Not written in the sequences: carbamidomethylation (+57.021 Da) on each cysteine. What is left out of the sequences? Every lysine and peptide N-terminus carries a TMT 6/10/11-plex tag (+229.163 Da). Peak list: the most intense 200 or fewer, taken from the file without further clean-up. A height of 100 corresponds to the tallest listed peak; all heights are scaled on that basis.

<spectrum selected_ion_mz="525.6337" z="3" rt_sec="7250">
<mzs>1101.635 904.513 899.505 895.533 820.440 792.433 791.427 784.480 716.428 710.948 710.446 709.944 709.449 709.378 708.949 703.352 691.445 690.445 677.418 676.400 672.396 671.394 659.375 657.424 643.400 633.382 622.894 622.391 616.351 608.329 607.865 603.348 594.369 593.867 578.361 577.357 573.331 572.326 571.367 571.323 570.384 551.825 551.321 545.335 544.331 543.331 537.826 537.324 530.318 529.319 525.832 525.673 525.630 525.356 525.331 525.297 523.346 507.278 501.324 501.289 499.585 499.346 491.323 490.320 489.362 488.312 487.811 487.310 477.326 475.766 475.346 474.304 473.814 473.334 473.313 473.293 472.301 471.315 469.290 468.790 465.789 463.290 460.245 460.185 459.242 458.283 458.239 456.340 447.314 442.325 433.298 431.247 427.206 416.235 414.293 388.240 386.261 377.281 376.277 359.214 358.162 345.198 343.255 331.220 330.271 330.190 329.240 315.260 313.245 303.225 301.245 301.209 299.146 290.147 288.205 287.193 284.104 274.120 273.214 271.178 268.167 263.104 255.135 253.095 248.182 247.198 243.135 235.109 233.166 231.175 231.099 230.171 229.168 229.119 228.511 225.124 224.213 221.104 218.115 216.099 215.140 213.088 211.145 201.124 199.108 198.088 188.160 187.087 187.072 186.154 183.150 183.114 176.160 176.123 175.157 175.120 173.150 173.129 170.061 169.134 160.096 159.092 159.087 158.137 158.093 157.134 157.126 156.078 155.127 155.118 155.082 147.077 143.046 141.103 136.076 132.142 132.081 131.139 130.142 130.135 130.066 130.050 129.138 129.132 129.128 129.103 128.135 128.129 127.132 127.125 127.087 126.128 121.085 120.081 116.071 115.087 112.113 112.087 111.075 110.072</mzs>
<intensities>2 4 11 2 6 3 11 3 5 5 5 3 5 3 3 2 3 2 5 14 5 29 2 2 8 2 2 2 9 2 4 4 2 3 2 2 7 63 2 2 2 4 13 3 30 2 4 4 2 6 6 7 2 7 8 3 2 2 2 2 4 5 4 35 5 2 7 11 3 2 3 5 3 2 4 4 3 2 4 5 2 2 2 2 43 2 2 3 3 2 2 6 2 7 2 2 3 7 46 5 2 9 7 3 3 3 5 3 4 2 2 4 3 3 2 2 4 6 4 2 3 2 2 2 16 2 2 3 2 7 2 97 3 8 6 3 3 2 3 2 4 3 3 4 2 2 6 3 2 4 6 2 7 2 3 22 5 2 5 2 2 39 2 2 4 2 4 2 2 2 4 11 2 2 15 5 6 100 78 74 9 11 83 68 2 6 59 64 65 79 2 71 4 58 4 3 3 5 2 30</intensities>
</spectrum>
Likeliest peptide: DNLVIDWNK
Confidence: confident
Alternative assignments: none
Molecular formula: C66[13C]8H117N15[15N]2O20; Calculated monoisotopic mass: 1573.8870 Da; Organism: Saccharomyces cerevisiae; Observed mass: 1573.879 Da; Order not shown by the fragments: none
Fragment matches: 126.128 reporter, 127.125 reporter, 127.132 reporter, 128.129 reporter, 128.135 reporter, 129.128 reporter, 129.132 reporter, 129.138 reporter, 130.135 reporter, 130.142 reporter, 131.139 reporter, 132.142 reporter M+1, 159.092 immonium W, 160.096 immonium W M+1, 230.171 cleaved tag, 231.175 cleaved tag M+1, 330.190 y3-NH3^2, 345.198 b1, 376.277 y1, 377.281 y1 M+1, 431.247 a2, 459.242 b2, 460.245 b2 M+1, 473.293 y2-NH3, 490.320 y2, 491.323 y2 M+1, 544.331 a3, 545.335 a3 M+1, 572.326 b3, 573.331 b3 M+1, 643.400 a4, 659.375 y3-NH3, 671.394 b4, 672.396 b4 M+1, 676.400 y3, 784.480 b5, 791.427 y4, 792.433 y4 M+1, 899.505 b6, 904.513 y5

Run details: The biological source of the sample is Saccharomyces cerevisiae. Protein cleavage by trypsin. The mass spectrometer used for acquisition was Q Exactive.